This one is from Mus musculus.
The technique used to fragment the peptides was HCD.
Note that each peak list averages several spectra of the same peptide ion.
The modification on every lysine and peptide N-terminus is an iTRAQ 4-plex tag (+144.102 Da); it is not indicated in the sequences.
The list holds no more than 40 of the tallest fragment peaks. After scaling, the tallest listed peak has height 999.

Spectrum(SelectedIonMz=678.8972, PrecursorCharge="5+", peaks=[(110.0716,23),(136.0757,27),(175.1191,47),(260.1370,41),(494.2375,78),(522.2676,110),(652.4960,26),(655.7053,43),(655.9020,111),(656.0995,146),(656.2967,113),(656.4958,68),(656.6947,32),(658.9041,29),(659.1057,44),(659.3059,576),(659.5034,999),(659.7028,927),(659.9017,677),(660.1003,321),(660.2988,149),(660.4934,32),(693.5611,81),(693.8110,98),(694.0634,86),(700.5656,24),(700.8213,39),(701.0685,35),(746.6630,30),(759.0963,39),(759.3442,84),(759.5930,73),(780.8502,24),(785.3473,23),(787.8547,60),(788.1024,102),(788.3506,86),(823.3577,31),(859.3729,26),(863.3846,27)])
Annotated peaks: 175.1191 = y1, 522.2676 = y4, 260.1370 = b1, 494.2375 = b3, 659.3059 = prec-98(5+), 110.0716 = H immonium, 136.0757 = Y immonium, 659.5034 = prec-98(5+)+i, 659.7028 = prec-98(5+)+2i, 659.9017 = prec-98(5+)+3i
Peptide: DYAPPPRDY(ph)TYRDYSHSSSRDDYPSR
Posterior probability: 0.15
Not ruled out: DYAPPPRDYTYRDY(ph)SHSSSRDDYPSR (0.10); DYAPPPRDYTY(ph)RDYSHSSSRDDYPSR (0.10); DYAPPPRDYTYRDYSHS(ph)SSRDDYPSR (0.05)
The site of the modification is ambiguous.